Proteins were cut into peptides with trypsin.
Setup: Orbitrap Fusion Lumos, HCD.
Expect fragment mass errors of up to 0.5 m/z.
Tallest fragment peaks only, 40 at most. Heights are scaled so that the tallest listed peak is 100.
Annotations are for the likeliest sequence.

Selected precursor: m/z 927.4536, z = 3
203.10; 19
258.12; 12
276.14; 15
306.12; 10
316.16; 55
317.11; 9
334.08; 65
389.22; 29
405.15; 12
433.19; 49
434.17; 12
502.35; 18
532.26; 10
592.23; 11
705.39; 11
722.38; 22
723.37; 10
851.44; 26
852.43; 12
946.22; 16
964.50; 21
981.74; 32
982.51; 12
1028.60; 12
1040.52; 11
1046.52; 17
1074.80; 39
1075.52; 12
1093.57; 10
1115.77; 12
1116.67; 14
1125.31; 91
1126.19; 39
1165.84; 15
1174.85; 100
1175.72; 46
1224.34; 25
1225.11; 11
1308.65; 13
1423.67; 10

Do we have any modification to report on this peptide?
None.

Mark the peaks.
ion	m/z
b2	203.10
y2-H2O	258.12
y2	276.14
a3	306.12
b3-H2O	316.16
b3	334.08
y3	389.22
a4	405.15
b4	433.19
b4 iso1	434.17
y4	502.35
b5	532.26
y6-NH3	705.39
y6	722.38
y6 iso1	723.37
y7	851.44
y7 iso1	852.43
y17++	946.22
y8	964.50
y18++	981.74
b9	1046.52
y19++	1074.80
y9-H2O	1075.52
y9	1093.57
y20++	1125.31
y21++	1174.85
y22++	1224.34
y12	1308.65
y13	1423.67

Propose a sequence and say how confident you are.
1. DSMVVTWARPVDDGGTEIEGYILEK | 99%

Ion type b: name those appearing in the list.
b2, b3, b4, b5 and b9.

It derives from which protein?
Titin (TTN, Q8WZ42), residues 25843 to 25867.